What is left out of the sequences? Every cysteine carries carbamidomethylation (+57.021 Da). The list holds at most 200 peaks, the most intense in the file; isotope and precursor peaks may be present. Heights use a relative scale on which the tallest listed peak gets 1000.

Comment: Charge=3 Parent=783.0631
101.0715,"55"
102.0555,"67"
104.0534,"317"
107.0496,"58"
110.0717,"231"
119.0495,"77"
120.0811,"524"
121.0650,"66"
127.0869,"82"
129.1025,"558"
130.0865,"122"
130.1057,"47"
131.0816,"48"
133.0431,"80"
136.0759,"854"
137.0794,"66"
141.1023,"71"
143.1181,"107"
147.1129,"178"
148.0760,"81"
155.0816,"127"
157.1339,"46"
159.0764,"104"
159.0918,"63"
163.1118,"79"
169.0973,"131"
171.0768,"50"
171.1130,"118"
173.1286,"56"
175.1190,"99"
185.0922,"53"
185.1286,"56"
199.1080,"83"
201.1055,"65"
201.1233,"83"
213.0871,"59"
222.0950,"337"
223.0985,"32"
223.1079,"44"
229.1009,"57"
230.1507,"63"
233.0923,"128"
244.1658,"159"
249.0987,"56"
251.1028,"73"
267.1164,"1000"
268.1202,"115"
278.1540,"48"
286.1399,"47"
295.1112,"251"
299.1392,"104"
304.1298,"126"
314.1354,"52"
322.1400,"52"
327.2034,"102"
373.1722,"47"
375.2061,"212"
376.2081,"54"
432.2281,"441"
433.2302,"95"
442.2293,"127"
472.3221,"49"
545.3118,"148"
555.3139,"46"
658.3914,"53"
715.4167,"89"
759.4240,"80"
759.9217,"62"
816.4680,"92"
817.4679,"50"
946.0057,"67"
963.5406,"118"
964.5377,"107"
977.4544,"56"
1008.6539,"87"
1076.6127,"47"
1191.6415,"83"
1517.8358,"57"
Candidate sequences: {"MYYSAVDPTKDIFTGLIGPMK": "99%"}
Modified residues: none; Mass error: +1.5 ppm; Bond coverage: 13 of 20; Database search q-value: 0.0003; Source protein: Ceruloplasmin (CP, F6PQ46); Protein positions: 537-557; Species: Equus caballus; Neutral mass: 2346.167 Da; Order not shown by the fragments: M1-Y2, Y3-D7, P8-K10
Fragment annotation:
147.1129 → y1+
278.1540 → y2+
375.2061 → y3+
432.2281 → y4+
545.3118 → y5+
658.3914 → y6+
715.4167 → y7+
816.4680 → y8+
963.5406 → y9+
1076.6127 → y10+
1191.6415 → y11+
1517.8358 → y14+
759.4240 → y14++
295.1112 → b2+
129.1025 → y1-H2O+
130.0865 → y1-NH3+
267.1164 → a2+
127.0869 → internal GP-CO
131.0816 → internal SA-CO
143.1181 → internal AV-CO
155.0816 → internal GP
159.0764 → internal SA
171.1130 → internal AV
185.0922 → internal DP-CO
199.1080 → internal PT
201.1055 → internal PM-CO
213.0871 → internal DP
223.1079 → internal YS-CO
229.1009 → internal PM
230.1507 → internal TK
233.0923 → internal YS-H2O
251.1028 → internal YS
286.1399 → internal AVD
304.1298 → internal YSA-H2O
314.1354 → internal DPT
322.1400 → internal YSA
327.2034 → internal PTK
373.1722 → internal SAVD
442.2293 → internal DPTK
555.3139 → internal PTKDI
104.0534 → immonium M
120.0811 → immonium F
136.0759 → immonium Y
130.1057 → y1-H2O+ isotope
137.0794 → immonium Y isotope
268.1202 → a2+ isotope
376.2081 → y3+ isotope
433.2302 → y4+ isotope
759.9217 → y14++ isotope
817.4679 → y8+ isotope
964.5377 → y9+ isotope

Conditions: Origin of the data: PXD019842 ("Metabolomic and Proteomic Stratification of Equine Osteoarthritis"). The material is from Equus caballus. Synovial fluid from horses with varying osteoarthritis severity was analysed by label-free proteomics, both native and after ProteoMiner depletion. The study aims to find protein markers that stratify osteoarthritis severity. Experimental condition: material: synovial fluid; extract: native (no depletion). Proteins were cut into peptides with trypsin. The peptides were measured on Q Exactive.